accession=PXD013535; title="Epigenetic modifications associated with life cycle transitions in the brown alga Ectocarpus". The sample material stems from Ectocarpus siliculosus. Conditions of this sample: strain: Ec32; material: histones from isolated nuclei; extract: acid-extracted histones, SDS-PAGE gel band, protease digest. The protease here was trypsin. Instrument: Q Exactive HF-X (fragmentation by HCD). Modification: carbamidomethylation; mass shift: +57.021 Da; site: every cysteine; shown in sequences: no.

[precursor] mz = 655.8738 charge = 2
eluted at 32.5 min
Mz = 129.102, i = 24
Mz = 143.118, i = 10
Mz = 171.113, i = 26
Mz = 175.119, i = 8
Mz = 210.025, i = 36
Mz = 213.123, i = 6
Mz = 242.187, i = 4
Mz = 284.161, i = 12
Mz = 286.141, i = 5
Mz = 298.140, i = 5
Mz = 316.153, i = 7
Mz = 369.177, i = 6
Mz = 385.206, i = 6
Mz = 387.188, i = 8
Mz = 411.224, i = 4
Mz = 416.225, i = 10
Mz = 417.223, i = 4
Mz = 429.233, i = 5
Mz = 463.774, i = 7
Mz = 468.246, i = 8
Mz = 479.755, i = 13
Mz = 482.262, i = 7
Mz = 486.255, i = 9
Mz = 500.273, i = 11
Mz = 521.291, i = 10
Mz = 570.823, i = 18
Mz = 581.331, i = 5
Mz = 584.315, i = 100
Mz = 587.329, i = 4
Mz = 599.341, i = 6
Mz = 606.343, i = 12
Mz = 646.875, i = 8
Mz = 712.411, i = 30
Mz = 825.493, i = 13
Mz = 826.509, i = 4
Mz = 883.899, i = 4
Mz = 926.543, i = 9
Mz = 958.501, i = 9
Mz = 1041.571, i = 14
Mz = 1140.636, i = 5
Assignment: VAVDTLKPAPGSR, probability 0.99
Modifications: none | Formula: C57H99N17O18 | Calculated monoisotopic mass: 1309.7354 Da | Mass error: -1.8 ppm | Share of listed intensity explained: 70% | Backbone bonds with an ion: 9 of 12 | Source protein: Chloroplast 50S ribosomal protein L15 (PRP, D7FKW4) | Organism: Ectocarpus siliculosus | Residues whose order the peaks leave open: P8-A9, P10-S12
Marked peaks: 175.119: y1, 416.225: y4, 584.315: y6, 712.411: y7, 825.493: y8, 926.543: y9, 463.774: y9++, 1041.571: y10, 521.291: y10++, 1140.636: y11, 570.823: y11++, 606.343: y12++, 171.113: b2, 385.206: b4, 486.255: b5, 599.341: b6, 468.246: b5-H2O, 581.331: b6-H2O, 143.118: a2, 242.187: a3, 646.875: parent-H2O++, 286.141: internal AVD, 298.140: internal VDT-H2O, 316.153: internal VDT, 387.188: internal AVDT, 429.233: internal VDTL